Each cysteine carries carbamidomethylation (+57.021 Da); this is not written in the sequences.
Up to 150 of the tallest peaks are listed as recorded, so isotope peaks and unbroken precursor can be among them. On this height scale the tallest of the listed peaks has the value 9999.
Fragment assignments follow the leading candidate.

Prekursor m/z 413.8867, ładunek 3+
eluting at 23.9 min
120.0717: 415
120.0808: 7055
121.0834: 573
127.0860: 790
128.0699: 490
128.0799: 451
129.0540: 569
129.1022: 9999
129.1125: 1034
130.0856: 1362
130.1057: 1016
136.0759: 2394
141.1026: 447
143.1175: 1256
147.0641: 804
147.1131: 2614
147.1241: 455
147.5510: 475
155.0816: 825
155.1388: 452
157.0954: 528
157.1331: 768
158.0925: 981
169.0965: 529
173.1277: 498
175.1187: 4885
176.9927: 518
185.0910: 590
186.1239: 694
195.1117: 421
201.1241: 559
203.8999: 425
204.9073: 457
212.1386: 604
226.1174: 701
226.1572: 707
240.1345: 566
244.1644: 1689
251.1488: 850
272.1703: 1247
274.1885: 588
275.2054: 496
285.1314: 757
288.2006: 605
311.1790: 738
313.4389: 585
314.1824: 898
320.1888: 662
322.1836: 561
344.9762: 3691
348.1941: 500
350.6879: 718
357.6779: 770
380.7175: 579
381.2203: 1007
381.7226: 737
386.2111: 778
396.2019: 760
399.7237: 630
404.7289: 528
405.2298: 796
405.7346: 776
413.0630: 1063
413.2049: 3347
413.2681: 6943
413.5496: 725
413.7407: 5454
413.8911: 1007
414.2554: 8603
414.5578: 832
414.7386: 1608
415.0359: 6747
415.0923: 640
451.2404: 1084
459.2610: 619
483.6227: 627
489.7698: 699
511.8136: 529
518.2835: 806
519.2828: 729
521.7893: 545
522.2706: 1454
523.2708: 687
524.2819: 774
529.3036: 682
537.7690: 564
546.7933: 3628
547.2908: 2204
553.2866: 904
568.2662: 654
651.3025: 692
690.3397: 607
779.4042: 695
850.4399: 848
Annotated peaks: 120.08 (Imm-F), 121.08 (Imm-F isotope), 129.11 (Imm-R), 136.08 (Imm-Y), 158.09 (y1-17), 175.12 (y1), 272.17 (y2), 314.18 (internal GGKA), 350.69 (b7-18^2), 489.77 (y8^2), 518.28 (y9^2), 522.27 (y4), 523.27 (y4 isotope), 546.79 (y10^2), 547.29 (y10^2 isotope), 651.30 (y5), 779.40 (y6), 850.44 (y7)
Candidate: FGGKAKEYSPR [99%]
PTMs: none | Calculated mass: 1238.6408 Da | Mass error: -2.0 ppm | Explained intensity: 25% | From protein: Holocytochrome c-type synthase (HCCS, P53701) | Taxon: Homo sapiens | Residues the ladder does not order: Y8-S9

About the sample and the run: Taxon: Homo sapiens. Proteolysis was carried out with trypsin. The instrument was Orbitrap Fusion Lumos, and the fragmentation method was HCD.